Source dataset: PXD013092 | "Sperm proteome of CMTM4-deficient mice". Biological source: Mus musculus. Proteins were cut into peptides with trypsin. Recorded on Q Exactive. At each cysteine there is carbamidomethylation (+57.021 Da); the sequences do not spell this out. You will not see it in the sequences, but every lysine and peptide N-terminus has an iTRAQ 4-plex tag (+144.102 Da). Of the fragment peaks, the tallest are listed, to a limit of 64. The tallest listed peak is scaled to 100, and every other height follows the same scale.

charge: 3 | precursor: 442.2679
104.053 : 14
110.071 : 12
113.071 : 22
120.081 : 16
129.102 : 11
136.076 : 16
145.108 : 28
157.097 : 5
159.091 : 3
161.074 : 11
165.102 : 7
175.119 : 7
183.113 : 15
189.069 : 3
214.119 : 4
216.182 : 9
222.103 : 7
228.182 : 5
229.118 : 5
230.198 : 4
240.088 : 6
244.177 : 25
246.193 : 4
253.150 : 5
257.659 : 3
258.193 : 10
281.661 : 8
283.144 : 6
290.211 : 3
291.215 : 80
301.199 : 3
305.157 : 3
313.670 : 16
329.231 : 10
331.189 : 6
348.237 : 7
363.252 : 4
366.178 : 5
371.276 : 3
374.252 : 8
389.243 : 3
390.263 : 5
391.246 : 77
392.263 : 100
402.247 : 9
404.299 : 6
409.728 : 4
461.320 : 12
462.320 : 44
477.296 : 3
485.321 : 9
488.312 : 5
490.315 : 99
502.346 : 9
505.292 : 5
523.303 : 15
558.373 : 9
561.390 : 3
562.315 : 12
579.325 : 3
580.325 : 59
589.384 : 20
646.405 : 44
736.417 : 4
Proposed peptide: VFVVGVGMTK
Confidence in the match: firm, 99%
Monoisotopic mass: 1323.7828 Da; Precursor error: -0.7 ppm; Share of listed intensity explained: 73%; Bond coverage: 9 of 9; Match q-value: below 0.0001; Protein match: Sterol carrier protein 2 (Scp2, P32020); Stretches of unproven order: none
Peak annotations: 104.05 = immonium M, 120.08 = immonium F, 129.10 = int VG-CO, 145.11 = tag ion, 157.10 = int VG, 161.07 = int GM-CO, 189.07 = int GM, 214.12 = int GVG, 216.18 = a1, 244.18 = b1, 253.15 = y3-H2O++, 281.66 = y4-H2O++, 291.22 = y1, 363.25 = a2, 374.25 = y2-H2O, 391.25 = b2, 392.26 = y2, 409.73 = y7-NH3++, 462.32 = a3, 490.32 = b3, 505.29 = y3-H2O, 523.30 = y3, 561.39 = a4, 562.32 = y4-H2O, 580.33 = y4, 589.38 = b4, 646.41 = b5, 736.42 = y6